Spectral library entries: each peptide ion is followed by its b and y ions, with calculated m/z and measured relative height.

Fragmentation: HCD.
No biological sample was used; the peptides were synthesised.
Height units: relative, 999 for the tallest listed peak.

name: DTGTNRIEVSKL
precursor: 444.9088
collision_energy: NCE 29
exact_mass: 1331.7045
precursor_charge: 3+
| 132.102 | 71 | y1,
| 217.082 | 233 | b2,
| 223.652 | 5 | y4^2,
| 260.197 | 96 | y2,
| 323.151 | 5 | b6^2,
| 347.229 | 92 | y3,
| 422.766 | 18 | y7^2,
| 446.297 | 71 | y4,
| 479.788 | 92 | y8^2,
| 530.311 | 157 | y9^2,
| 558.822 | 999 | y10^2,
| 575.340 | 46 | y5,
| 601.312 | 26 | b11^2,
| 609.346 | 32 | y11^2,
| 645.295 | 6 | b6,
| 688.424 | 12 | y6,
| 758.379 | 13 | b7

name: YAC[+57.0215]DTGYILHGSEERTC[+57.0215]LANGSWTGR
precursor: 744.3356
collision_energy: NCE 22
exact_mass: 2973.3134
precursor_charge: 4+
| 175.119 | 32 | y1,
| 235.108 | 580 | b2,
| 395.138 | 161 | b3,
| 510.165 | 64 | b4,
| 597.766 | 39 | b10^2,
| 606.299 | 56 | y5,
| 611.213 | 38 | b5,
| 639.959 | 93 | y17^3,
| 663.321 | 50 | y6,
| 677.654 | 40 | y18^3,
| 715.348 | 47 | y19^3,
| 754.357 | 43 | y13^2,
| 769.703 | 44 | y20^3,
| 777.364 | 42 | y7,
| 788.710 | 172 | y21^3,
| 822.392 | 217 | y22^3,
| 860.735 | 444 | y23^3,
| 890.905 | 99 | y16^2,
| 914.078 | 999 | y24^3,
| 915.067 | 771 | b24^3,
| 937.757 | 350 | y25^3,
| 959.435 | 59 | y17^2,
| 1015.977 | 35 | y18^2

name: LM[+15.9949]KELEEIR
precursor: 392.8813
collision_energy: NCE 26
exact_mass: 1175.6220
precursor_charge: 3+
| 175.119 | 179 | y1,
| 195.114 | 10 | b3^2,
| 259.636 | 30 | b4^2,
| 261.127 | 53 | b2,
| 288.203 | 459 | y2,
| 316.178 | 40 | b5^2,
| 330.190 | 9 | y5^2,
| 380.699 | 14 | b6^2,
| 389.222 | 18 | b3,
| 417.246 | 593 | y3,
| 458.759 | 341 | y7^2,
| 518.264 | 137 | b4,
| 532.276 | 999 | y8^2,
| 546.288 | 496 | y4,
| 631.348 | 44 | b5,
| 659.372 | 266 | y5,
| 788.415 | 383 | y6,
| 916.510 | 34 | y7

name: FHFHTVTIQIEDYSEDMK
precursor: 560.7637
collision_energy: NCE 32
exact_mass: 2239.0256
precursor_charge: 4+
| 147.113 | 451 | y1,
| 278.153 | 319 | y2,
| 285.135 | 165 | b2,
| 385.193 | 82 | b6^2,
| 386.663 | 55 | y6^2,
| 393.180 | 152 | y3,
| 435.716 | 384 | b7^2,
| 492.259 | 399 | b8^2,
| 522.223 | 215 | y4,
| 556.288 | 999 | b9^2,
| 609.255 | 580 | y5,
| 612.830 | 125 | b10^2,
| 769.378 | 174 | b6,
| 772.318 | 376 | y6,
| 870.426 | 252 | b7,
| 887.345 | 733 | y7,
| 983.510 | 178 | b8,
| 1016.388 | 231 | y8,
| 1111.568 | 151 | b9

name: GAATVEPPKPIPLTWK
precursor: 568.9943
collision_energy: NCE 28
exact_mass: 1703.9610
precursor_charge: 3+
| 129.066 | 343 | b2,
| 147.113 | 134 | y1,
| 200.103 | 181 | b3,
| 301.151 | 107 | b4,
| 333.192 | 51 | y2,
| 400.219 | 36 | b5,
| 434.240 | 31 | y3,
| 588.861 | 999 | y10^2,
| 644.377 | 591 | y5,
| 653.382 | 273 | y11^2,
| 702.916 | 416 | y12^2,
| 723.367 | 48 | b8,
| 753.440 | 755 | y13^2,
| 788.958 | 734 | y14^2,
| 854.513 | 139 | y7,
| 1176.714 | 73 | y10

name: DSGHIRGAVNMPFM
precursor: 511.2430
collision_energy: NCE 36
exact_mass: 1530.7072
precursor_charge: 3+
| 150.058 | 605 | y1,
| 199.077 | 2 | b4^2,
| 203.066 | 5 | b2,
| 297.127 | 90 | y2,
| 333.670 | 3 | b6^2,
| 362.180 | 11 | b7^2,
| 394.180 | 46 | y3,
| 397.147 | 23 | b4,
| 397.699 | 65 | b8^2,
| 447.233 | 122 | b9^2,
| 504.254 | 999 | b10^2,
| 510.231 | 6 | b5,
| 525.220 | 2 | y4,
| 569.775 | 195 | b11^2,
| 618.301 | 37 | b12^2,
| 666.332 | 4 | b6,
| 691.835 | 3 | b13^2,
| 794.390 | 13 | b8,
| 893.459 | 24 | b9,
| 1007.502 | 38 | b10

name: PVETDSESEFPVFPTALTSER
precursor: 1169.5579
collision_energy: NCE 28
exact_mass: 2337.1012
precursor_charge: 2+
| 175.119 | 37 | y1,
| 197.128 | 40 | b2,
| 326.171 | 140 | b3,
| 391.194 | 46 | y3,
| 427.219 | 90 | b4,
| 492.241 | 91 | y4,
| 542.246 | 164 | b5,
| 605.325 | 40 | y5,
| 758.320 | 159 | b7,
| 845.352 | 46 | b8,
| 874.463 | 727 | y8,
| 974.395 | 201 | b9,
| 1021.531 | 311 | y9,
| 1121.463 | 367 | b10,
| 1217.652 | 999 | y11,
| 1317.584 | 86 | b12,
| 1364.721 | 216 | y12,
| 1464.653 | 82 | b13,
| 1580.796 | 91 | y14

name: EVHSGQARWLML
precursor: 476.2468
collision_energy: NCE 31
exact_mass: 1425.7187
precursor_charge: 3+
| 132.102 | 999 | y1,
| 229.118 | 57 | b2,
| 263.142 | 195 | y2,
| 366.177 | 365 | b3,
| 433.217 | 342 | b8^2,
| 453.209 | 87 | b4,
| 526.257 | 921 | b9^2,
| 582.799 | 957 | b10^2,
| 638.289 | 22 | b6,
| 648.319 | 149 | b11^2,
| 789.444 | 23 | y6,
| 865.427 | 105 | b8,
| 1051.507 | 96 | b9,
| 1164.591 | 92 | b10

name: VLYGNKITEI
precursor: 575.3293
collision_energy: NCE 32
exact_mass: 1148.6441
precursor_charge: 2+
| 132.102 | 346 | y1,
| 213.160 | 999 | b2,
| 261.145 | 55 | y2,
| 362.192 | 58 | y3,
| 376.223 | 29 | b3,
| 433.245 | 16 | b4,
| 469.253 | 31 | y8^2,
| 475.276 | 16 | y4,
| 547.287 | 40 | b5,
| 603.371 | 130 | y5,
| 675.382 | 85 | b6,
| 717.414 | 104 | y6,
| 774.436 | 523 | y7,
| 889.514 | 108 | b8,
| 937.499 | 993 | y8,
| 1018.557 | 92 | b9,
| 1050.583 | 127 | y9

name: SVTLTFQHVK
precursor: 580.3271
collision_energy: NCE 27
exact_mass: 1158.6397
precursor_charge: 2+
| 147.113 | 123 | y1,
| 187.108 | 538 | b2,
| 246.181 | 89 | y2,
| 288.155 | 386 | b3,
| 380.211 | 64 | y6^2,
| 383.240 | 256 | y3,
| 401.239 | 40 | b4,
| 436.753 | 98 | y7^2,
| 487.277 | 999 | y8^2,
| 502.287 | 46 | b5,
| 511.299 | 92 | y4,
| 536.811 | 69 | y9^2,
| 649.356 | 7 | b6,
| 658.367 | 344 | y5,
| 759.415 | 970 | y6,
| 777.414 | 8 | b7,
| 872.499 | 409 | y7,
| 914.473 | 50 | b8,
| 973.547 | 960 | y8,
| 1013.541 | 76 | b9

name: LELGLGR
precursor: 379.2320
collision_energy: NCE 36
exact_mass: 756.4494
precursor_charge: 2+
| 175.119 | 229 | y1,
| 232.140 | 113 | y2,
| 243.134 | 274 | b2,
| 345.224 | 69 | y3,
| 402.246 | 581 | y4,
| 515.330 | 999 | y5,
| 644.373 | 332 | y6

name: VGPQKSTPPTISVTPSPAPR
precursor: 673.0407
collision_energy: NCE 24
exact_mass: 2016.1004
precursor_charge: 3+
| 157.097 | 9 | b2,
| 175.119 | 5 | y1,
| 264.150 | 4 | y5^2,
| 272.172 | 14 | y2,
| 312.677 | 167 | y6^2,
| 343.209 | 4 | y3,
| 363.201 | 138 | y7^2,
| 382.208 | 20 | b4,
| 398.222 | 11 | b8^2,
| 412.735 | 5 | y8^2,
| 440.262 | 64 | y4,
| 446.748 | 14 | b9^2,
| 456.251 | 7 | y9^2,
| 497.272 | 94 | b10^2,
| 512.793 | 14 | y10^2,
| 527.294 | 42 | y5,
| 553.814 | 96 | b11^2,
| 597.330 | 177 | b12^2,
| 597.336 | 177 | b6,
| 624.346 | 999 | y6,
| 646.864 | 51 | b13^2,
| 660.370 | 76 | y13^2,
| 697.388 | 244 | b14^2,
| 698.383 | 170 | b7,
| 725.394 | 518 | y7,
| 795.436 | 13 | b8,
| 824.462 | 102 | y8,
| 873.475 | 5 | b18^2,
| 911.495 | 165 | y9,
| 959.523 | 6 | y19^2,
| 993.536 | 44 | b10,
| 1024.579 | 18 | y10,
| 1106.620 | 41 | b11,
| 1125.626 | 8 | y11,
| 1193.652 | 18 | b12,
| 1222.679 | 4 | y12,
| 1292.721 | 16 | b13,
| 1393.769 | 23 | b14

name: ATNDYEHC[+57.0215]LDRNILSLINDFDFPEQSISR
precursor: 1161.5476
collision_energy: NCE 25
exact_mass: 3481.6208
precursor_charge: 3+
| 173.092 | 53 | b2,
| 175.119 | 68 | y1,
| 262.151 | 92 | y2,
| 375.235 | 52 | y3,
| 402.162 | 74 | b4,
| 408.714 | 83 | y7^2,
| 462.267 | 106 | y4,
| 590.326 | 165 | y5,
| 688.288 | 89 | b11^2,
| 694.268 | 63 | b6,
| 719.368 | 55 | y6,
| 745.310 | 273 | b12^2,
| 801.852 | 555 | b13^2,
| 816.421 | 999 | y7,
| 831.327 | 122 | b7,
| 858.394 | 839 | b14^2,
| 901.910 | 626 | b15^2,
| 958.452 | 672 | b16^2,
| 963.489 | 875 | y8,
| 991.357 | 67 | b8,
| 1014.994 | 764 | b17^2,
| 1072.016 | 255 | b18^2,
| 1078.516 | 360 | y9,
| 1129.529 | 499 | b19^2,
| 1132.587 | 261 | y19^2,
| 1190.101 | 111 | y20^2,
| 1203.063 | 134 | b20^2,
| 1219.468 | 118 | b10,
| 1225.585 | 435 | y10,
| 1246.643 | 73 | y21^2,
| 1260.577 | 546 | b21^2,
| 1326.658 | 216 | y22^2,
| 1334.111 | 335 | b22^2,
| 1340.612 | 308 | y11,
| 1395.187 | 269 | y23^2,
| 1447.159 | 67 | b24^2,
| 1454.655 | 732 | y12,
| 1459.709 | 95 | y24^2,
| 1541.240 | 48 | y25^2,
| 1554.704 | 64 | b26^2,
| 1567.739 | 305 | y13,
| 1602.697 | 51 | b13,
| 1654.762 | 49 | b28^2,
| 1680.823 | 127 | y14,
| 1715.781 | 50 | b14,
| 1767.855 | 159 | y15

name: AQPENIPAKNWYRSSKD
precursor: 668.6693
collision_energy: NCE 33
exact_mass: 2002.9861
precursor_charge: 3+
| 134.045 | 113 | y1,
| 200.103 | 345 | b2,
| 592.296 | 81 | y9^2,
| 592.305 | 81 | y5,
| 676.341 | 459 | y11^2,
| 732.883 | 58 | y12^2,
| 755.368 | 38 | y6,
| 789.905 | 113 | y13^2,
| 854.426 | 131 | y14^2,
| 902.952 | 999 | y15^2,
| 941.448 | 58 | y7,
| 1055.490 | 95 | y8,
| 1351.675 | 402 | y11